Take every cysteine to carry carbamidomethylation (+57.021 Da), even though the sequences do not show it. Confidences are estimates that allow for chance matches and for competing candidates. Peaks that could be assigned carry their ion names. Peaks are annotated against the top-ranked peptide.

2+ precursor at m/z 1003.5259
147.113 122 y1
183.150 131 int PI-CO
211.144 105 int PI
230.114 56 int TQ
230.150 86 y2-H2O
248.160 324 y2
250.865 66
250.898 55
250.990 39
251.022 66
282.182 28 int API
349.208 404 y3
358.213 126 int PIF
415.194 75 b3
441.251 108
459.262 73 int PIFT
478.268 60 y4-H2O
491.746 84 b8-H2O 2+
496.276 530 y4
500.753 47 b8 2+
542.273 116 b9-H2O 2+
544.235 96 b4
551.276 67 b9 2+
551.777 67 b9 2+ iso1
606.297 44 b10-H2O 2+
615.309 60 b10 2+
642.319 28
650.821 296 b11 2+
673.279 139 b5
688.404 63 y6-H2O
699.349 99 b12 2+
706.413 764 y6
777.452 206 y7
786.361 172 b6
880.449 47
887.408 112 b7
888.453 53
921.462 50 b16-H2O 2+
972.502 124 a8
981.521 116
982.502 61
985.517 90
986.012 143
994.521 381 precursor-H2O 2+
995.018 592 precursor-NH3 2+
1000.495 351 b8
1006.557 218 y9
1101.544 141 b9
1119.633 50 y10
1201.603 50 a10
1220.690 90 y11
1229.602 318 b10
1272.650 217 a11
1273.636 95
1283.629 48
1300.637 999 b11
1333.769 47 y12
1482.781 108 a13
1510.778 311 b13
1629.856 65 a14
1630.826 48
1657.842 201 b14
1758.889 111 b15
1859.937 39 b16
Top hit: REEEEITITQAPIFTTK (confident, 99%)
Formula: C88H144N22O31
Precursor mass error: +0.2 ppm
Bond coverage: 14 of 16
Taxon: Psylliodes chrysocephalus

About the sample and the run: Source organism: Psylliodes chrysocephalus. Sample conditions: material: whole body, adult females (pool of 4). The sample was digested using trypsin. Tandem mass spectra were obtained on Q Exactive by means of HCD fragmentation.